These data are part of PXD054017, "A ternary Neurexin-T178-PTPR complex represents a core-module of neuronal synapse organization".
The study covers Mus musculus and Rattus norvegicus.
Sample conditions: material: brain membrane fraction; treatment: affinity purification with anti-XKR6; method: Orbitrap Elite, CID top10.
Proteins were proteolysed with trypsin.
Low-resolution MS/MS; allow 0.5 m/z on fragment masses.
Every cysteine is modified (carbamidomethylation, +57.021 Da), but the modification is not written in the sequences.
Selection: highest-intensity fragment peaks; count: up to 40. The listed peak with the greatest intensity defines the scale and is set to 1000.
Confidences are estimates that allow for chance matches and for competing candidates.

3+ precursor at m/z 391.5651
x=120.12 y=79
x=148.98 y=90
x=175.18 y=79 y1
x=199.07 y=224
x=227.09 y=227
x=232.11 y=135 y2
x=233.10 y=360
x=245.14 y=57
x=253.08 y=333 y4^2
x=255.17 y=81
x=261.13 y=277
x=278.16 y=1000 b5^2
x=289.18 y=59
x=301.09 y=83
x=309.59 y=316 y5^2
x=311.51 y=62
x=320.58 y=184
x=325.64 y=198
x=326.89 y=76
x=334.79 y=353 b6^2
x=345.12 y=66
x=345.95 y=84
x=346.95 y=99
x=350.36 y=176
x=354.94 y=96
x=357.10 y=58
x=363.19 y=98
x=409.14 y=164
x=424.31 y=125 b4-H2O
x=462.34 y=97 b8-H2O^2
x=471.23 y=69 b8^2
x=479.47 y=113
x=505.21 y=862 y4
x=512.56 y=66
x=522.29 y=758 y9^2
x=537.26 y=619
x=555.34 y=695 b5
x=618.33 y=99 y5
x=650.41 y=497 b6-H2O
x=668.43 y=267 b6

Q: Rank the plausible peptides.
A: {"EKIAILLCGR": "very high"}

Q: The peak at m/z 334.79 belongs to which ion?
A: m/z 334.79, ion b6^2, the first 6 residues (EKIAIL), charge 2+.

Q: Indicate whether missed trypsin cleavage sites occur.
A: 1, C-terminal to K2.